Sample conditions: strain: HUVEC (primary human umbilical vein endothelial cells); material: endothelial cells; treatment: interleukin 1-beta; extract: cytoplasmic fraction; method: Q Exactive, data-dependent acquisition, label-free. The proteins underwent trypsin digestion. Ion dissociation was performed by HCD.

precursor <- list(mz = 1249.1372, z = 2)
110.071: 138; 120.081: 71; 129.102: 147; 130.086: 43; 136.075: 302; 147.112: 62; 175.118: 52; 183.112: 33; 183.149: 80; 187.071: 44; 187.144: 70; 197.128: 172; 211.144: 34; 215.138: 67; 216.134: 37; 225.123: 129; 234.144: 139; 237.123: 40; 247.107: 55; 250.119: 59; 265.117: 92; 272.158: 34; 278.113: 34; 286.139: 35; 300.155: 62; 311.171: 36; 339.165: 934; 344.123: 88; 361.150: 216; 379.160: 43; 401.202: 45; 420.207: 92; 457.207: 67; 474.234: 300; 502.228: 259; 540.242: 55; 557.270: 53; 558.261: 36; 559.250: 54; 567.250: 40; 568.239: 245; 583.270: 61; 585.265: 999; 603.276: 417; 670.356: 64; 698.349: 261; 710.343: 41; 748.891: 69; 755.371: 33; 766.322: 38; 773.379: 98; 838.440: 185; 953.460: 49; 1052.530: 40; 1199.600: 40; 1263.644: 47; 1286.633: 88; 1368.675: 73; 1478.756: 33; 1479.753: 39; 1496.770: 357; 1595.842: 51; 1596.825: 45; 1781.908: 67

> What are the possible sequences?
(-17.03)-QLNYTIGEVPISFVDRVYGESK
Certainty: 99%

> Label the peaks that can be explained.
147.112 is y(1), 234.144 is y(2), 420.207 is y(4), 583.270 is y(5), 838.440 is y(7), 953.460 is y(8), 1052.530 is y(9), 1199.600 is y(10), 1286.633 is y(11), 1496.770 is y(13), 748.891 is y(13) 2+, 1595.842 is y(14), 1781.908 is y(16), 225.123 is b(2), 339.165 is b(3), 502.228 is b(4), 603.276 is b(5), 773.379 is b(7), 129.102 is y(1)-H2O, 130.086 is y(1)-NH3, 216.134 is y(2)-H2O, 1478.756 is y(13)-H2O, 1479.753 is y(13)-NH3, 585.265 is b(5)-H2O, 698.349 is b(6)-H2O, 755.371 is b(7)-H2O, 197.128 is a(2), 311.171 is a(3), 474.234 is a(4), 183.149 is PI-CO internal, 187.071 is GE internal, 187.144 is TI-CO internal, 211.144 is PI internal, 215.138 is TI internal, 237.123 is YT-CO internal, 247.107 is YT-H2O internal, 250.119 is NY-CO internal, 265.117 is YT internal, 272.158 is TIG internal, 278.113 is NY internal, 286.139 is GEV internal, 300.155 is IGE internal, 361.150 is NYT-H2O internal, 379.160 is NYT internal, 401.202 is TIGE internal, 120.081 is immonium F, 136.075 is immonium Y

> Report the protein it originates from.
Dolichol-phosphate mannosyltransferase subunit 1 (DPM1, O60762), residues 219 to 240.

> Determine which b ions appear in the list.
b2, b3, b4, b5 and b7.

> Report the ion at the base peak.
m/z 585.265 corresponds to b(5)-H2O, i.e. the first 5 residues (QLNYT), charge 1+ after loss of water.